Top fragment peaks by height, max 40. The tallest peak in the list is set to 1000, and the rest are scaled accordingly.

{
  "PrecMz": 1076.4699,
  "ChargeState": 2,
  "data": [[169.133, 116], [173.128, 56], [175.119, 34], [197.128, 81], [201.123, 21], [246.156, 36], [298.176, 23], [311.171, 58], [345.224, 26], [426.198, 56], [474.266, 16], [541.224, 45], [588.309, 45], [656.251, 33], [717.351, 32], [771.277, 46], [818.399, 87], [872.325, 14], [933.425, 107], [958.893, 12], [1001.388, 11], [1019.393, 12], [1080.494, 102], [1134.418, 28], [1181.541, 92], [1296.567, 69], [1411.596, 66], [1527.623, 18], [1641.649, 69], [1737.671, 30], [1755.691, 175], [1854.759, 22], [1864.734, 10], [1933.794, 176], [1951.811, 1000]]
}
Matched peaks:
m/z 175.119: y1
m/z 246.156: y2
m/z 345.224: y3
m/z 474.266: y4
m/z 588.309: y5
m/z 717.351: y6
m/z 818.399: y7
m/z 933.425: y8
m/z 1080.494: y9
m/z 1181.541: y10
m/z 1296.567: y11
m/z 1411.596: y12
m/z 1641.649: y14
m/z 1755.691: y15
m/z 1854.759: y16
m/z 1951.811: y17
m/z 201.123: b2
m/z 298.176: b3
m/z 1737.671: y15-H2O
m/z 1933.794: y17-H2O
m/z 173.128: a2
m/z 169.133: internal-PV-CO
m/z 197.128: internal-PV
m/z 311.171: internal-PVN
m/z 426.198: internal-PVND
m/z 541.224: internal-PVNDD
m/z 656.251: internal-PVNDDD
Potential peptides:
- SIPVNDDDDTFDTENEVAR	0.99
Calculated monoisotopic mass: 2150.9240 Da | Intensity explained: 95% | Bonds covered: 16 of 18 | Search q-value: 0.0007 | Observed mass: 2150.925 Da

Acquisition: The biological material was derived from Nicotiana benthamiana. Sample details: material: leaf nuclear fractions and isolated Cajal bodies; extract: fluorescence-activated sorted nuclei and particles, crosslink reversed; method: label-free, Orbitrap Exploris 480, top20 HCD; pooled peak list. The digestion used trypsin. The peak lists were processed by MaxQuant, which moves fragments of known charge to their 1+ m/z.